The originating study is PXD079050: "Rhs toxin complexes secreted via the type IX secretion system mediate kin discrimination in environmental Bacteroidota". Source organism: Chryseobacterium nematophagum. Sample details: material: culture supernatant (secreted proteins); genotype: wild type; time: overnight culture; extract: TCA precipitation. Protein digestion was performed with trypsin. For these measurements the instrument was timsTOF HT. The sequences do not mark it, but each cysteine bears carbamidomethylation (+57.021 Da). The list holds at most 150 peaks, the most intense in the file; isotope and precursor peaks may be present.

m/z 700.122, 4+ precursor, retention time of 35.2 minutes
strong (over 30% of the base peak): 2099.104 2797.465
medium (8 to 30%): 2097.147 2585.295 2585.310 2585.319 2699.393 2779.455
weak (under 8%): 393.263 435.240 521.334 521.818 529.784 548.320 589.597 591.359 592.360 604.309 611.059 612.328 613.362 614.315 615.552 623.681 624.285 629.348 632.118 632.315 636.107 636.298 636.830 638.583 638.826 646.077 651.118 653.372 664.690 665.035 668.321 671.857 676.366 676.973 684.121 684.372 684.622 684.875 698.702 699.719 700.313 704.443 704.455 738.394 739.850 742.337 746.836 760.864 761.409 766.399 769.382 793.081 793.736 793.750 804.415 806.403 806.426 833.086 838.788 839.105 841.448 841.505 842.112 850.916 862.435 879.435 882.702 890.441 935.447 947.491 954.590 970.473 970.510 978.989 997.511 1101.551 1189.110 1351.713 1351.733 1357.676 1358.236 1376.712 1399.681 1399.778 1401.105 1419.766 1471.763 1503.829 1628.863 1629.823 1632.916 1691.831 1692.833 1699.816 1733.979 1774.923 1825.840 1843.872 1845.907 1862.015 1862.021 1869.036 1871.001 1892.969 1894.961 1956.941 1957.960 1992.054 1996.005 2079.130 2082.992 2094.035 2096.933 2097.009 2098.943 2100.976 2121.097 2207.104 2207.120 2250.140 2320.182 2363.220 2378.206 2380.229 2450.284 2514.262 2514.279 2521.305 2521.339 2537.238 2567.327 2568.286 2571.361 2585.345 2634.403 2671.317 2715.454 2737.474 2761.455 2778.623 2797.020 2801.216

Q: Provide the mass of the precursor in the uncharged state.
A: First m/z − 1.00728, then × 4: 2796.459 Da.

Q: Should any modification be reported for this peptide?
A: Yes, it carries oxidation on M23.

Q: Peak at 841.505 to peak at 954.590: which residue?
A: Observed 113.085, residue mass 113.084, matched to leucine or isoleucine (L/I).

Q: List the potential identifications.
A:
1. VLAHGILHLSGYKDKTEEEELIM(+15.99)R, 0.99

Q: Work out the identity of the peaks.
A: {"2797.465": "p", "2585.310": "y22", "1843.872": "y15", "841.505": "b8", "2514.262": "y21", "684.121": "p-CH4SO(4+)", "684.622": "p-CH4SO(4+) 2nd isotope", "684.372": "p-CH4SO(4+) isotope", "954.590": "b9", "1992.054": "b18", "862.435": "y22(3+)", "1733.979": "b16", "2094.035": "y17", "793.081": "y20(3+)", "2568.286": "y22-NH3", "1956.941": "y16", "704.443": "b7", "1632.916": "b15", "684.875": "p-CH4SO(4+) 3rd isotope", "2121.097": "b19", "2521.305": "y22-CH4SO", "2363.220": "b21", "1957.960": "y16 isotope", "548.320": "y4", "2320.182": "y19", "664.690": "b18(3+)", "935.447": "y7", "806.403": "y6", "1692.833": "y14-CH4SO", "2207.104": "y18", "2250.140": "b20", "978.989": "y16(2+)", "1699.816": "y13", "1892.969": "y16-CH4SO", "2567.327": "y22-H2O", "613.362": "y5-CH4SO", "970.473": "y16-NH3(2+)", "435.240": "y3", "591.359": "b6", "1189.110": "y20(2+)", "1825.840": "y15-H2O"}

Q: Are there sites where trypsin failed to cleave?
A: No cut occurred after K13 and K15, so the count is 2.